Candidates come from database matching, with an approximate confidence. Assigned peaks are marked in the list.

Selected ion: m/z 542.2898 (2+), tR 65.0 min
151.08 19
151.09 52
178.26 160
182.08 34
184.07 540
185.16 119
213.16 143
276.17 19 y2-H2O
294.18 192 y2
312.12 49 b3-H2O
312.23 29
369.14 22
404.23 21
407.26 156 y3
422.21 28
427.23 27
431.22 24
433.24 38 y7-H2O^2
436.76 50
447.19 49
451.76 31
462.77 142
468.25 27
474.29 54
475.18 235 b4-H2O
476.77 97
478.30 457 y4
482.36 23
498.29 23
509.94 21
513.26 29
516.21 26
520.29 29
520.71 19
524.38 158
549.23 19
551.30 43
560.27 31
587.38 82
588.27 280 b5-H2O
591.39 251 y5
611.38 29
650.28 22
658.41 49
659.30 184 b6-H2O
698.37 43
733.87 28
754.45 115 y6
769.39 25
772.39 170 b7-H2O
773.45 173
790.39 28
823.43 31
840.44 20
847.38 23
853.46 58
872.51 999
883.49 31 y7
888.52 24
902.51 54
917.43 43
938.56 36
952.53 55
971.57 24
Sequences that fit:
- EAEYLAIFK 0.99
Molecular formula: C52H78N10O15 | Matched intensity: 36% | Backbone bonds with an ion: 6 of 8 | Precursor neutral mass: 1082.565 Da
Another precursor seems to contribute: IVVDAIDVLK [z=2] - 213.16 b2; 312.23 b3; 474.29 y4; 498.29 b5; 587.38 y5; 611.38 b6; 658.41 y6; 872.51 y8; 938.56 b9; 971.57 y9

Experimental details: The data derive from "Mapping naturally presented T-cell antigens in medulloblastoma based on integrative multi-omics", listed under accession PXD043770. Taxon: Homo sapiens. Experimental condition: material: brain tumor tissue; clinical group: medulloblastoma; extract: HLA class I immunoprecipitation (W6/32). Data were acquired on peptides that had not been treated with a protease. Run on Orbitrap Fusion Lumos, fragmented with CID.